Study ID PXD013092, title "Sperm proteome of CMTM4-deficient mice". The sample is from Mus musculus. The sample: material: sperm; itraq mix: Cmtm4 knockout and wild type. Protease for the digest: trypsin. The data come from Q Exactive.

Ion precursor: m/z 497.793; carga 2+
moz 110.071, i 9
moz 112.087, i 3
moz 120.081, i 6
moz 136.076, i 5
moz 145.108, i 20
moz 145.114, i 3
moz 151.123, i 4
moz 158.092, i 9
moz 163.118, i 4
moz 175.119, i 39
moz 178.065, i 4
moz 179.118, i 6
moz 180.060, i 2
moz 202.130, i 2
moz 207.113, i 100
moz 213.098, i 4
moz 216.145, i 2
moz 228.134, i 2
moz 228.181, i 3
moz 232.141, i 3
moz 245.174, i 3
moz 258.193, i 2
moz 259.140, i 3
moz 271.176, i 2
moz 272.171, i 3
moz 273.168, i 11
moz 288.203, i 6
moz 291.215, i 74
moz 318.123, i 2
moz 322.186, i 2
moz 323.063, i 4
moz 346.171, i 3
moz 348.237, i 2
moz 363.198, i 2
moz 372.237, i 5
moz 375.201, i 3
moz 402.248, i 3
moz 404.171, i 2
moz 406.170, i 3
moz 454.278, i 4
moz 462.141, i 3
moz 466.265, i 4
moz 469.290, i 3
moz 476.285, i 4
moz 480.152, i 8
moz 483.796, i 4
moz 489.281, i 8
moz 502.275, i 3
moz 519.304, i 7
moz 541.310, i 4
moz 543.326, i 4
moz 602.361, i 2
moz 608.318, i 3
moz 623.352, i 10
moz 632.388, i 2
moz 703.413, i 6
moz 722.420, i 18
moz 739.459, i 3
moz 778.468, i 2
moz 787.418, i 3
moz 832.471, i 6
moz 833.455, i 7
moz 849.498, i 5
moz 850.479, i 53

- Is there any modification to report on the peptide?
  Yes, the peptide carries an iTRAQ 4-plex tag on the N-terminus.

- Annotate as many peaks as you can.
  175.119 y1 +R
363.198 y3 +ST
476.285 y4 +L
623.352 y5 +F
722.420 y6 +V
273.168 b1 +(+144.10)-Q
372.237 b2 +V
519.304 b3 +F
632.388 b4 +L
158.092 y1-17
259.140 y2-17
346.171 y3-17
502.275 b3-17
245.174 a1
489.281 p-17^2
112.087 imm(R-17)
120.081 imm(F)
145.108 tag ion

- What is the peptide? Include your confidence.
  (+144.10)-QVFLSTR
Chance of being right: 0.99

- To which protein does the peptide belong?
  Dimethylaniline monooxygenase [N-oxide-forming] 4 (Fmo4, Q8VHG0), residues 209 to 215; number of other genes with the same peptide: 4.

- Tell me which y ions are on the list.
  y1, y3, y4, y5 and y6.

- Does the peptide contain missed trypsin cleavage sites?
  Zero missed sites.

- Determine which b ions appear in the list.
  b1, b2, b3 and b4.